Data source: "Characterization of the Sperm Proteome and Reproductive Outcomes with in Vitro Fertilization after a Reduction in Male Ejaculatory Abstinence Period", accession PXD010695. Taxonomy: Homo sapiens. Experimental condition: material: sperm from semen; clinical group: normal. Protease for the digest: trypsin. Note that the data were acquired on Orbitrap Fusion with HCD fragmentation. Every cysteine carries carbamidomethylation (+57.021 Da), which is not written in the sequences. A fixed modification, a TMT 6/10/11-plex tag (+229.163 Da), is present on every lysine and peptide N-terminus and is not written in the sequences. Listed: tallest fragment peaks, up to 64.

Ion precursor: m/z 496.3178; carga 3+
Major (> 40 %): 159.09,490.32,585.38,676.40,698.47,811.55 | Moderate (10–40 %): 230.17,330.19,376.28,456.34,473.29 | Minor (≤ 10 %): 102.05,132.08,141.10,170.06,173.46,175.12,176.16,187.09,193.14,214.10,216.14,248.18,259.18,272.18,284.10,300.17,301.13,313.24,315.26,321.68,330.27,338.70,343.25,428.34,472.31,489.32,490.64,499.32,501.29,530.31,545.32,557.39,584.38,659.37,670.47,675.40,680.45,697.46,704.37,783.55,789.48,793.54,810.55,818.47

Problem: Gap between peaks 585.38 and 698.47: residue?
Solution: The observed gap, 113.09, agrees with the residue mass of leucine or isoleucine (L/I), 113.08.

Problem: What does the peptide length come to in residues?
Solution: A total of 8 residues.

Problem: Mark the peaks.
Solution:
| m/z | ion |
|---|---|
| 102.05 | imm. E |
| 159.09 | imm. W |
| 230.17 | intact tag |
| 272.18 | int. LW-28 |
| 300.17 | int. LW |
| 301.13 | int. WN |
| 315.26 | a1 |
| 330.19 | y3-17^2 |
| 338.70 | y3^2 |
| 343.25 | b1 |
| 376.28 | y1 |
| 428.34 | a2 |
| 456.34 | b2 |
| 473.29 | y2-17 |
| 490.32 | y2 |
| 490.64 | precursor-17^3 |
| 557.39 | a3 |
| 585.38 | b3 |
| 659.37 | y3-17 |
| 670.47 | a4 |
| 676.40 | y3 |
| 680.45 | b4-18 |
| 698.47 | b4 |
| 783.55 | a5 |
| 789.48 | y4 |
| 793.54 | b5-18 |
| 811.55 | b5 |

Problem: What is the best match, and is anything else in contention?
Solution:
1) LLELLWNK: 99%

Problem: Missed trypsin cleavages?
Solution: Zero.